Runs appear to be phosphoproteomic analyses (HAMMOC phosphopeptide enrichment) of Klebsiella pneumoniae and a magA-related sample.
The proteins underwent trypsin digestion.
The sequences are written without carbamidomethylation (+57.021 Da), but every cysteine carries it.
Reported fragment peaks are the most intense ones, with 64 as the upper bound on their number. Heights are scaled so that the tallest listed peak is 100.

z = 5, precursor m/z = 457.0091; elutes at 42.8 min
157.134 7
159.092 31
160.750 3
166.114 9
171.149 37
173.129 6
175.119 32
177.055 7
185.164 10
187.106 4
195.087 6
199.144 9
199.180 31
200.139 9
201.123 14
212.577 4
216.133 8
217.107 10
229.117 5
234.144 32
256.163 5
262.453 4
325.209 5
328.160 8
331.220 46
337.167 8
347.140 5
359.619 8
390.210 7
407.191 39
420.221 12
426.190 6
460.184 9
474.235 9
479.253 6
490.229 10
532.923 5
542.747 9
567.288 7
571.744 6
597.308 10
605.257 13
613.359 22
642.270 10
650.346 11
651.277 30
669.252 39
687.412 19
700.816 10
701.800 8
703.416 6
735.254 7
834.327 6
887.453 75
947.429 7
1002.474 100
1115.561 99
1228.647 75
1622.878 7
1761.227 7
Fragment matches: 234.144 = y2 +SK, 420.221 = y3 +W, 567.288 = y4 +F, 947.429 = y7 +HQD, 542.747 = y8++ +H, 651.277 = y10++ +CG, 700.816 = y11++ +V, 407.191 = b3 +KYD, 669.252 = b5 +M(+15.99)D, 216.133 = y2-H2O, 642.270 = y10-H2O++, 490.229 = b4-CH4SO, 605.257 = b5-CH4SO, 159.092 = imm W
Proposed sequence: KYDM(+15.99)DLVVCGHHQDFWSK (high, 99%)
Modified residues: oxidation on M4 | Molecular formula: C101H145N27O30S2 | Bond coverage: 9 of 17 | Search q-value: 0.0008 | Residues whose order the peaks leave open: K1-D3, M4-D5, L6-V7, C9-G10, H12-D14, S17-K18